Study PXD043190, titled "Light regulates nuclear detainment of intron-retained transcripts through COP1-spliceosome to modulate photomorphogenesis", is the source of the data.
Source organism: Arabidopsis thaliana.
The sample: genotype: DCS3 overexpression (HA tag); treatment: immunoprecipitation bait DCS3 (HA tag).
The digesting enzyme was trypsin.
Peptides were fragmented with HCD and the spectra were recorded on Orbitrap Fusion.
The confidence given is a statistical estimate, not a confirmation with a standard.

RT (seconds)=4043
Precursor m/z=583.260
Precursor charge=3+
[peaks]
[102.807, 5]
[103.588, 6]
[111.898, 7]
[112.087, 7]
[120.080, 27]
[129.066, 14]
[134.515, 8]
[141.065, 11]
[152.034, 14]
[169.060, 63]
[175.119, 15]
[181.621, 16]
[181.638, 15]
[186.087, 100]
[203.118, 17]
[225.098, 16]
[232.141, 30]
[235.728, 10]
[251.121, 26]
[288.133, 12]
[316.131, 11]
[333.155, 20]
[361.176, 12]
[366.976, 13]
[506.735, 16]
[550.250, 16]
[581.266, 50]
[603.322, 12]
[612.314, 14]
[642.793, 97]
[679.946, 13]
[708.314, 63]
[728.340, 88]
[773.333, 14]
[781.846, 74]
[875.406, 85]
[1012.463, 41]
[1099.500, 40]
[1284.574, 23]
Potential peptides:
1. GQFMGQSHFFGYEGR (prob. 99%)
Formula: C79H106N22O22S
Monoisotopic mass: 1746.7573 Da
Matched intensity: 80%
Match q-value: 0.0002
Precursor neutral mass: 1746.758 Da
Residues the ladder does not order: G1-Q2, G5-Q6, G11-E13
Fragment ions: 186.09 -> b_2, 642.79 -> y_11²⁺, 728.34 -> y_6, 875.41 -> y_7, 781.85 -> y_13²⁺, 708.31 -> y_12²⁺, 169.06 -> b_2-NH3, 581.27 -> y_5, 1012.46 -> y_8, 1099.50 -> y_9, 232.14 -> y_2, 120.08 -> imm(F), 1284.57 -> y_11, 333.16 -> b_3, 225.10 -> int SH, 506.74 -> y_8²⁺, 550.25 -> y_9²⁺, 175.12 -> y_1, 773.33 -> y_13-NH3²⁺, 316.13 -> b_3-NH3, 112.09 -> imm(R-NH3)